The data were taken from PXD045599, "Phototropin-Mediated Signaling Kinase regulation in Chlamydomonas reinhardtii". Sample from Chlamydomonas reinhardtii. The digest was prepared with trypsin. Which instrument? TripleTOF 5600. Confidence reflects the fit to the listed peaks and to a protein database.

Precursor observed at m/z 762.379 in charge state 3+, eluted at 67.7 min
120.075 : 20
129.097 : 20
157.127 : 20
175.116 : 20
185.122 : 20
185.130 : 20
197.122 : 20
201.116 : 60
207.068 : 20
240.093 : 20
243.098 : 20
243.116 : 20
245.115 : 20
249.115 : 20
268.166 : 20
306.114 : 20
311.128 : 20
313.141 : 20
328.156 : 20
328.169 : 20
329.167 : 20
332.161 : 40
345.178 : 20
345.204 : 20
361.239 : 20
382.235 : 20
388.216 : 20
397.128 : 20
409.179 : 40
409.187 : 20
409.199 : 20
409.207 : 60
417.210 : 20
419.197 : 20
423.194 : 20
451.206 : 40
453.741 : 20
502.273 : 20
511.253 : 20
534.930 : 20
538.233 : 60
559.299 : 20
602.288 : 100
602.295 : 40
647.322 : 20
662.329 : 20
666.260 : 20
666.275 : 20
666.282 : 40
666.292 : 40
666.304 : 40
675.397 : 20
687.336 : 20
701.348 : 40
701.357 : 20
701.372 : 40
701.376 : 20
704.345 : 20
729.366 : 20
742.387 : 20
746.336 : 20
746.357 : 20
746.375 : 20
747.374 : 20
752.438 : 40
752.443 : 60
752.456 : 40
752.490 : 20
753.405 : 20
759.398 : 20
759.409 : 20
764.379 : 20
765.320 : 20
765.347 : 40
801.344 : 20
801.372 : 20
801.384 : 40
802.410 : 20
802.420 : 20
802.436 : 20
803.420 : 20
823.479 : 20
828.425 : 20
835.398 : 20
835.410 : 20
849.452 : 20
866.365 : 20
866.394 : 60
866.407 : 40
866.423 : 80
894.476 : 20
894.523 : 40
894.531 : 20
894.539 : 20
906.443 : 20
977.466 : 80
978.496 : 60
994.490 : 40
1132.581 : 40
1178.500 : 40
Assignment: LAM[Oxidation]SPFTAAAISNQTVQESM[Oxidation]R
Confidence: 99%
Formula: C95H157N27O34S2 | Calculated mass: 2284.0828 Da | Bond coverage: 13 of 20 | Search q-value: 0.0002 | From protein: 2-oxoglutarate dehydrogenase, mitochondrial (CHLRE_12g537200v5, A0A2K3D581) | Protein's organism: Chlamydomonas reinhardtii | Observed mass: 2284.115 Da
Peaks accounted for: y1 at 175.116; b2 at 185.130; b3-64 at 268.166; b3 at 332.161; y3 at 409.187; b4 at 419.197; y4 at 538.233; y5-64 at 602.288; y5 at 666.292; y6-64 at 701.357; b7-18 at 746.357; b7 at 764.379; y6 at 765.347; y7-64 at 802.410; y7-64 iso1 at 803.420; b8 at 835.398; y7 at 866.407; b9 at 906.443; b10 at 977.466; y10-17 at 1178.500